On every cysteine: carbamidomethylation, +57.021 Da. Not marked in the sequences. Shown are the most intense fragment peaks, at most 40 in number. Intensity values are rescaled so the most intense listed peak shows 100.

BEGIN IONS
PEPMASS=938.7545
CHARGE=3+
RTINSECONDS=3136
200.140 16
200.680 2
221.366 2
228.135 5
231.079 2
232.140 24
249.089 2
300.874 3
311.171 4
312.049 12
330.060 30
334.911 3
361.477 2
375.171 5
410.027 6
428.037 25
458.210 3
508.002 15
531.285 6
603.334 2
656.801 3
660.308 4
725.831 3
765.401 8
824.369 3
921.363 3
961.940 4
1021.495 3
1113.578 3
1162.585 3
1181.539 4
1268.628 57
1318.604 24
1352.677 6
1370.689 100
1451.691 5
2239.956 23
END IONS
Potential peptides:
#1 NLM(ox)TVGEMSSTSLEHCQQYAALDGR, 0.90
Modified residues: oxidation on M3
Chemical formula: C114H184N34O43S3
Mass error: -0.1 ppm
Explained intensity: 31%
Bonds covered: 11 of 24
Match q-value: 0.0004
Peaks accounted for:
232.140 → y2
531.285 → y5
765.401 → y7
1021.495 → y9
1181.539 → y10
1318.604 → y11
824.369 → y14^2
961.940 → y17^2
2239.956 → y20
228.135 → b2
375.171 → b3
311.171 → b3-CH4SO
458.210 → b4-H2O
200.140 → a2

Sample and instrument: Enzymatic digestion was performed using trypsin.